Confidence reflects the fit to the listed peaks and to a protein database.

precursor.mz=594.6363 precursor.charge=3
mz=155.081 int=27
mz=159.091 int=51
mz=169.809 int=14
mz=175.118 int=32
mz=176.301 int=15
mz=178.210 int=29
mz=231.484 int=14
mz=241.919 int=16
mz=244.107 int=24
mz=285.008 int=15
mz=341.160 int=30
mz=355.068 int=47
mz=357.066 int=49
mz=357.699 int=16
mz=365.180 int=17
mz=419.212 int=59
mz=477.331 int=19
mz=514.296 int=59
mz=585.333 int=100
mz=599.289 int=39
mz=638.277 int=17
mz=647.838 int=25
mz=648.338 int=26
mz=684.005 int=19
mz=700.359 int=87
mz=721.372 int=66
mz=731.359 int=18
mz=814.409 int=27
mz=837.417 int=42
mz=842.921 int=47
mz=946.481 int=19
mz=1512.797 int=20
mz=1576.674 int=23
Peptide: PGWFKDTLHDAPIER, 99%
Modifications: none | Chemical formula: C82H120N22O23 | Calculated mass: 1780.8897 Da | Matched intensity: 67% | Measured neutral mass: 1780.887 Da
Labelled peaks: 155.081 = b2+, 159.091 = imm W, 175.118 = y1+, 244.107 = internal-GW, 341.160 = b3+, 419.212 = y7++, 514.296 = y4+, 585.333 = y5+, 599.289 = b10++, 647.838 = y11++, 648.338 = y11++ M+1, 700.359 = y6+, 721.372 = y12++, 814.409 = y13++, 837.417 = y7+, 842.921 = y14++

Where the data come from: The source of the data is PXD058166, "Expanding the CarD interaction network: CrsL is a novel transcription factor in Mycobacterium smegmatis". This sample is of Mycolicibacterium smegmatis origin. The peptides result from digestion with trypsin. Setup: Orbitrap Fusion Lumos, HCD.